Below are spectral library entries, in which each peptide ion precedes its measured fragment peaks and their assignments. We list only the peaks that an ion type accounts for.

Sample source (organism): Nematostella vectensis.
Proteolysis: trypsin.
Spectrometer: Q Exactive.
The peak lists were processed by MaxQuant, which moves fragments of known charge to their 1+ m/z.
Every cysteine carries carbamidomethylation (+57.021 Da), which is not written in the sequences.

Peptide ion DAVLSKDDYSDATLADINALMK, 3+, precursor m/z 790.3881
185.128:62 <int LA>
187.071:287 <b_2>
187.144:87 <int TL-CO>
201.122:46 <int LS>
215.139:57 <int TL>
229.117:45 <int DI>
245.129:41 <int LM>
258.145:66 <a_3>
278.153:133 <y_2>
286.140:403 <b_3>
299.171:79 <int INA>
391.238:77 <y_3>
399.222:94 <b_4>
414.196:92 <b_8-NH3++>
462.276:68 <y_4>
576.316:161 <y_5>
605.266:63 <b_11++>
689.404:203 <y_6>
691.305:52 <b_13++>
804.427:500 <y_7>
875.464:1000 <y_8>
988.551:281 <y_9>
1007.462:69 <b_9>
1089.598:146 <y_10>
1209.527:143 <b_11>
1280.564:74 <b_12>
1363.598:355 <b_13-H2O>
1381.624:51 <b_13>
Assignment confidence: 99%

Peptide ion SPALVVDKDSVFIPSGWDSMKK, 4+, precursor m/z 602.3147
169.097:35 <int PA>
185.092:115 <b_2>
238.119:29 <b_3-H2O>
256.129:142 <b_3>
275.209:32 <y_2>
282.179:64 <int PAL>
341.218:36 <a_4>
369.214:76 <b_4>
426.207:27 <y_7++>
468.283:70 <b_5>
493.280:57 <y_4>
543.221:26 <int PSGWD>
608.310:63 <y_5>
794.387:42 <y_6>
798.413:119 <b_16-NH3++>
851.405:121 <y_7>
938.439:158 <y_8>
1012.534:60 <b_10>
1017.486:80 <y_9-H2O>
1035.492:1000 <y_9>
1093.583:34 <b_11-H2O>
1111.597:74 <b_11>
1258.676:40 <b_12>
Assignment confidence: 99%

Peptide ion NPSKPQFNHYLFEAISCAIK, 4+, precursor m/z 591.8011
195.076:52 <b_2-NH3>
201.123:71 <int IS>
212.103:98 <b_2>
248.070:58 <int SC>
260.197:87 <y_2>
277.118:71 <int FE>
319.107:185 <int SCA>
331.234:84 <y_3>
346.196:47 <y_6++>
348.155:52 <int FEA>
432.192:84 <int AISC>
491.266:95 <y_4>
578.296:1000 <y_5>
624.291:76 <int PQFNH>
691.385:347 <y_6>
762.418:325 <y_7>
782.382:72 <b_7-NH3>
787.356:55 <int PQFNHY>
793.380:73 <b_13-NH3++>
873.448:60 <y_8-H2O>
891.462:164 <y_8>
969.479:92 <y_16++>
1022.517:49 <a_9>
1038.530:121 <y_9>
1050.507:141 <b_9>
1185.586:75 <a_10>
1196.545:83 <b_10-NH3>
1213.587:205 <b_10>
1309.632:99 <b_11-NH3>
1326.656:160 <b_11>
1473.725:93 <b_12>
1602.771:178 <b_13>
1673.800:195 <b_14>
Assignment confidence: 98%

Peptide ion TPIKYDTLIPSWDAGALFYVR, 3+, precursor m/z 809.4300
167.082:23 <int PS-H2O>
171.113:26 <a_2>
175.119:83 <y_1>
185.092:101 <int PS>
199.108:24 <b_2>
215.138:25 <int TL>
274.118:26 <int SW>
274.186:39 <y_2>
302.113:23 <int WD>
312.191:32 <b_3>
339.239:23 <int PIK>
353.161:52 <int PSW-H2O>
371.170:24 <int PSW>
389.142:19 <int SWD>
437.250:73 <y_3>
440.286:27 <b_4>
486.198:212 <int PSWD>
557.237:42 <int PSWDA>
584.320:146 <y_4>
682.340:20 <y_12-H2O++>
697.403:159 <y_5>
718.376:51 <b_6>
768.439:119 <y_6>
819.422:73 <b_7>
825.460:428 <y_7>
896.498:413 <y_8>
904.512:80 <a_8>
914.497:101 <b_8-H2O>
932.507:424 <b_8>
1011.525:440 <y_9>
1027.583:87 <b_9-H2O>
1045.592:488 <b_9>
1197.602:234 <y_10>
1284.639:261 <y_11>
1363.672:45 <y_12-H2O>
1381.689:1000 <y_12>
Assignment confidence: 99%